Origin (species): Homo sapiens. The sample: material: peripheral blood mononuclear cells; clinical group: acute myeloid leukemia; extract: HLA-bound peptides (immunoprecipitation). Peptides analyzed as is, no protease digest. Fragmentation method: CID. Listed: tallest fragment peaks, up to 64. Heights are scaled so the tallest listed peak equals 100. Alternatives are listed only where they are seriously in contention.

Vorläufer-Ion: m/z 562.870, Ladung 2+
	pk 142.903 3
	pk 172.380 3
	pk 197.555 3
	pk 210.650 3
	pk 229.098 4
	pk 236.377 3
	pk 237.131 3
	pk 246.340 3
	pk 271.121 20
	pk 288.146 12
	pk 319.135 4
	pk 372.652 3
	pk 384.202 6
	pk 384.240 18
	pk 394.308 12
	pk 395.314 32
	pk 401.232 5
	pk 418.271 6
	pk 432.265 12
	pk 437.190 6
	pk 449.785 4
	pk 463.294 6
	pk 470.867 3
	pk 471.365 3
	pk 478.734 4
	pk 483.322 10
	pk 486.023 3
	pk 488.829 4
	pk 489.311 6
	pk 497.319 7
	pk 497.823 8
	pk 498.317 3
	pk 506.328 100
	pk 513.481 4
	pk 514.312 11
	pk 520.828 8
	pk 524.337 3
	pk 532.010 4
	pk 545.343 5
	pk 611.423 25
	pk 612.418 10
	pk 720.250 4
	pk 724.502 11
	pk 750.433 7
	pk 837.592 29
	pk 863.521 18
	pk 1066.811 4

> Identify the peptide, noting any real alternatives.
* MRLLPRLLL [0.99]

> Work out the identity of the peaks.
271.121,b(2)-NH3
288.146,b(2)
384.202,b(3)-NH3
384.240,b(6)++
401.232,b(3)
432.265,b(7)-NH3++
488.829,y(8)-NH3++
497.319,b(8)++
497.823,b(8)++ M+1
514.312,b(4)
611.423,y(5)
724.502,y(6)
750.433,b(6)-NH3
837.592,y(7)
863.521,b(7)-NH3